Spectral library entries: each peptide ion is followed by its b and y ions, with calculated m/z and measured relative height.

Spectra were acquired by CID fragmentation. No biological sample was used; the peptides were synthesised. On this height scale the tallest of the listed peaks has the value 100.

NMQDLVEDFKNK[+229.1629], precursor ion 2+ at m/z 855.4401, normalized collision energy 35
374.1493:1 <b3>
376.2757:83 <y1>
489.1762:19 <b4>
490.3187:24 <y2>
505.2794:5 <y6^2>
554.8137:4 <y7^2>
602.2603:23 <b5>
610.7844:5 <b10^2>
611.3557:5 <y8^2>
618.4136:9 <y3>
667.8059:4 <b11^2>
668.8691:13 <y9^2>
701.3287:10 <b6>
732.8984:8 <y10^2>
765.4821:6 <y4>
798.4186:100 <y11^2>
830.3713:10 <b7>
880.5090:3 <y5>
945.3982:1 <b8>
1009.5516:3 <y6>
1092.4667:5 <b9>
1108.6200:15 <y7>
1220.5616:3 <b10>
1221.7041:13 <y8>
1334.6045:26 <b11>
1336.7310:13 <y9>
1464.7896:4 <y10>

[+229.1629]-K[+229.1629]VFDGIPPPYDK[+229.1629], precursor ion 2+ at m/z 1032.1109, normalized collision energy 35
376.2757:14 <y1>
473.2658:2 <y6^2>
491.3027:2 <y2>
559.8524:1 <b6^2>
587.4281:7 <b1>
686.4965:4 <b2>
751.4188:10 <y4>
833.5649:3 <b3>
844.4766:2 <b11^2>
848.4716:10 <y5>
945.5243:100 <y6>
948.5919:63 <b4>
1005.6133:14 <b5>
1115.6299:30 <y8>
1118.6974:73 <b6>
1215.7501:4 <b7>
1230.6567:2 <y9>
1377.7252:2 <y10>
1476.7936:2 <y11>
1687.9459:10 <b11>

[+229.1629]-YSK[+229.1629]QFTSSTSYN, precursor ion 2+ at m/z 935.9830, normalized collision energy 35
393.2336:12 <b1>
607.3527:29 <b6^2>
650.8687:35 <b7^2>
658.2679:6 <y6>
694.3847:41 <b8^2>
744.9086:88 <b9^2>
759.3156:41 <y7>
788.4246:100 <b10^2>
837.5234:12 <b3>
869.9562:94 <b11^2>
906.3840:41 <y8>
965.5820:18 <b4>
1112.6505:18 <b5>
1213.6981:18 <b6>

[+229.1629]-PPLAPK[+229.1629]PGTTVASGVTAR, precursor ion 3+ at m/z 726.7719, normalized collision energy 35
327.2230:4 <b1>
331.1850:4 <y7^2>
347.2037:4 <y3>
424.2757:2 <b2>
503.2936:6 <y5>
510.2776:6 <y11^2>
531.8574:88 <b6^2>
537.3598:25 <b3>
558.8040:6 <y12^2>
580.3838:19 <b7^2>
590.3256:10 <y6>
608.3969:67 <b4>
608.8945:21 <b8^2>
659.4184:19 <b9^2>
661.3628:23 <y7>
705.4497:98 <b5>
709.9422:31 <b10^2>
737.4330:12 <y13^2>
759.4764:23 <b11^2>
760.4312:17 <y8>
785.9594:88 <y14^2>
794.9950:35 <b12^2>
821.4779:48 <y15^2>
838.5110:23 <b13^2>
861.4789:19 <y9>
867.0217:42 <b14^2>
878.0200:12 <y16^2>
916.5559:60 <b15^2>
926.5463:100 <y17^2>
962.5266:10 <y10>
967.0798:27 <b16^2>
1002.5983:38 <b17^2>
1019.5480:8 <y11>
1062.7075:6 <b6>
1116.6007:92 <y12>
1570.9114:12 <y14>
1641.9485:4 <y15>

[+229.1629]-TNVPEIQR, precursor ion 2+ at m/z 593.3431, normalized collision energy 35
175.1190:15 <y1>
273.1557:1 <y4^2>
303.1775:8 <y2>
331.2179:14 <b1>
371.2163:2 <y6^2>
416.2616:65 <y3>
428.2378:3 <y7^2>
445.2608:28 <b2>
544.3292:74 <b3>
545.3042:14 <y4>
641.3820:4 <b4>
642.3569:45 <y5>
741.4254:16 <y6>
770.4246:100 <b5>
855.4683:27 <y7>
883.5087:29 <b6>
1011.5672:35 <b7>

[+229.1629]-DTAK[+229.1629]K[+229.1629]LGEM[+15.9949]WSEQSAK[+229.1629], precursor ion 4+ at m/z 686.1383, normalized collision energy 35
345.1971:2 <b1>
376.2757:5 <y1>
447.3128:5 <y2>
510.9868:5 <b8^3>
534.3448:9 <y3>
559.9986:2 <b9^3>
616.4025:1 <b5^2>
622.0250:3 <b10^3>
623.3378:1 <y12^3>
651.0357:6 <b11^3>
662.4034:5 <y4>
670.8214:100 <y9^2>
672.9445:6 <b6^2>
694.0499:3 <b12^3>
736.7361:11 <b13^3>
765.9766:7 <b8^2>
789.4258:2 <b15^3>
791.4460:3 <y5>
799.7853:2 <y15^3>
839.4943:1 <b9^2>
878.4781:2 <y6>
932.5339:1 <b10^2>
1040.5713:2 <b12^2>

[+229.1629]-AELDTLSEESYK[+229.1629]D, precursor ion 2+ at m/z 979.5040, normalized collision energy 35
301.2073:5 <b1>
430.2499:27 <b2>
491.3027:12 <y2>
543.3340:16 <b3>
654.3660:10 <y3>
658.3609:100 <b4>
741.3980:40 <y4>
759.4086:20 <b5>
829.4039:1 <y12^2>
870.4406:22 <y5>
872.4927:28 <b6>
912.9852:93 <b12^2>
959.5247:10 <b7>
999.4832:10 <y6>
1086.5153:45 <y7>
1088.5673:19 <b8>
1199.5994:15 <y8>
1217.6099:21 <b9>
1300.6470:67 <y9>
1304.6420:7 <b10>
1415.6740:16 <y10>
1467.7052:4 <b11>
1528.7581:11 <y11>
1657.8005:5 <y12>

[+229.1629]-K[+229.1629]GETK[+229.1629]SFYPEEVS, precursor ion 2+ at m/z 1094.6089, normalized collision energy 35
560.2562:6 <y5>
587.4281:5 <b1>
644.4496:2 <b2>
659.9185:7 <b6^2>
723.3196:2 <y6>
733.4527:25 <b7^2>
773.4922:7 <b3>
801.3984:36 <y12^2>
814.9844:49 <b8^2>
863.5107:2 <b9^2>
874.5399:3 <b4>
928.0320:37 <b10^2>
992.5533:100 <b11^2>
1042.0875:70 <b12^2>
1231.7977:3 <b5>
1314.6779:2 <y9>
1318.8297:2 <b6>
1415.7256:5 <y10>
1465.8982:6 <b7>
1601.7897:5 <y12>
1628.9615:12 <b8>

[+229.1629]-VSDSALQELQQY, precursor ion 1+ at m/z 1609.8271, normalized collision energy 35
531.2976:28 <b3>
618.3297:11 <b4>
689.3668:26 <b5>
802.4508:34 <b6>
808.3835:1 <y6>
930.5094:52 <b7>
1059.5520:100 <b8>
1079.5367:2 <y9>
1172.6360:86 <b9>
1281.5957:3 <y11>
1300.6946:97 <b10>
1428.7532:100 <b11>

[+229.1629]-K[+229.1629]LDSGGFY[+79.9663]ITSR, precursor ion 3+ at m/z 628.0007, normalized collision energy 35
262.1510:2 <y2>
294.2177:3 <b1^2>
350.7597:4 <b2^2>
360.1598:6 <y5^2>
363.1987:1 <y3>
408.2732:100 <b3^2>
451.7892:6 <b4^2>
476.2827:1 <y4>
480.2999:8 <b5^2>
508.8107:3 <b6^2>
582.3448:9 <b7^2>
587.4281:4 <b1>
703.8597:10 <b8^2>
719.3124:2 <y5>
760.4017:5 <b9^2>
815.5391:7 <b3>
854.4416:8 <b11^2>
866.3808:2 <y6>
923.4023:4 <y7>
980.4237:3 <y8>
1067.4558:22 <y9>
1182.4827:1 <y10>

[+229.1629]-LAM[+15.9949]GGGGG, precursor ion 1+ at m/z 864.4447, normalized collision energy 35
304.1252:5 <y5>
343.2543:72 <b1>
414.2914:100 <b2>
451.1606:11 <y6>
522.1977:24 <y7>
561.3268:71 <b3>
618.3483:52 <b4>
675.3697:47 <b5>
732.3912:75 <b6>
789.4127:85 <b7>

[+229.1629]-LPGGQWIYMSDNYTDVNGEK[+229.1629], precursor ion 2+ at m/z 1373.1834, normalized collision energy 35
497.3285:4 <b3>
505.3183:2 <y2>
554.3500:4 <b4>
562.3398:21 <y3>
676.3827:26 <y4>
682.4086:18 <b5>
735.8491:5 <y11^2>
775.4511:48 <y5>
801.3694:9 <y12^2>
868.4879:13 <b6>
890.4781:34 <y6>
981.5719:32 <b7>
991.5258:45 <y7>
1096.5120:8 <y16^2>
1125.0227:4 <y17^2>
1144.6353:20 <b8>
1153.5334:11 <y18^2>
1154.5891:12 <y8>
1202.0598:100 <y19^2>
1268.6320:98 <y9>
1275.6758:35 <b9>
1383.6589:7 <y10>
1470.6910:51 <y11>
1477.7347:47 <b11>
1591.7776:9 <b12>
1601.7314:36 <y12>
1754.8409:27 <b13>
1764.7948:42 <y13>
1855.8887:15 <b14>
1877.8789:31 <y14>
1970.9155:41 <b15>

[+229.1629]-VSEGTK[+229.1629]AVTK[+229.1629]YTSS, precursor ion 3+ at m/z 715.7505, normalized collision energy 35
329.2386:16 <b1>
416.2707:9 <b2>
530.8238:31 <b6^2>
543.3057:2 <y8^2>
545.3132:20 <b3>
566.3423:47 <b7^2>
602.3347:11 <b4>
615.8765:36 <b8^2>
666.4004:31 <b9^2>
703.3824:16 <b5>
721.9346:2 <y9^2>
772.4584:7 <y10^2>
800.9692:62 <y11^2>
814.4508:16 <y5>
845.0294:4 <b10^2>
865.4905:18 <y12^2>
909.0065:100 <y13^2>
915.4985:36 <y6>
977.0848:7 <b12^2>
1014.5669:13 <y7>
1085.6040:13 <y8>
1131.6774:2 <b7>
1230.7458:2 <b8>